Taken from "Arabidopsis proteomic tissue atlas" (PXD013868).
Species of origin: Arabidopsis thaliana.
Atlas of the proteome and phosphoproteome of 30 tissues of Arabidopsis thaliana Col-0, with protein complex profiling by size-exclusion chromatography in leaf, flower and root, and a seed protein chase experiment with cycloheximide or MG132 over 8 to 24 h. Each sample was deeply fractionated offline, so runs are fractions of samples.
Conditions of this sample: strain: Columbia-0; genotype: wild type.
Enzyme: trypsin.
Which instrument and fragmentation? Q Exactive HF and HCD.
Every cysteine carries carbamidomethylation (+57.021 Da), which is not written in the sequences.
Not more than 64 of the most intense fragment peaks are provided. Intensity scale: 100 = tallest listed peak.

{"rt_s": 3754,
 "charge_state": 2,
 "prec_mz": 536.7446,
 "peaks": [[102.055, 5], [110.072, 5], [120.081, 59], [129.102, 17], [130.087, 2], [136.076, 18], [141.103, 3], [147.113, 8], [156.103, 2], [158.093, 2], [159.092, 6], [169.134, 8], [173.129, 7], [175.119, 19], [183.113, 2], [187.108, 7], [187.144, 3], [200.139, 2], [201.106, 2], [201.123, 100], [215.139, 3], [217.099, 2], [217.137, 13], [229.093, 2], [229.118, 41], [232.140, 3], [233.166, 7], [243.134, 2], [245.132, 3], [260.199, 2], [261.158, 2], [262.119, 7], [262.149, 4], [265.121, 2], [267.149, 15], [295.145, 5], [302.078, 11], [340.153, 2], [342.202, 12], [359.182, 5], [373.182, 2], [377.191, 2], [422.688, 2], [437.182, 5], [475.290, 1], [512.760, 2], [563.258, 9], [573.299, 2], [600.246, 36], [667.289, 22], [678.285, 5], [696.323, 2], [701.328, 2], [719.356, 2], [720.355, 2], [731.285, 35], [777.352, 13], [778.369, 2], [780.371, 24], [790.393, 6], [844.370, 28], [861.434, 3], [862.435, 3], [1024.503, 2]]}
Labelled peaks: a2+ (201.123), b2+ (229.118), y4+ (600.246), y5+ (731.285), y6+ (844.370), y6-CH4SO+ (780.371), y5-CH4SO+ (667.289), y1+ (175.119), Imm-Y (136.076), internal-LM-CO (217.137), b3+ (342.202), y3+ (437.182), internal-LM (245.132), y3-CH4SO+ (373.182), y1-NH3+ (158.093), y6++ (422.688)
Candidate: DILMYM[Oxidation]DR
Confidence: firm, 99%
Lower-ranked matches: none
Modified residues: oxidation on M6
Molecular formula: C45H73N11O15S2
Calculated monoisotopic mass: 1071.4729 Da
Mass error: +1.6 ppm
Intensity explained: 57%
Bond coverage: 5 of 7
Measured neutral mass: 1071.475 Da
Order not shown by the fragments: D1-I2, M6-D7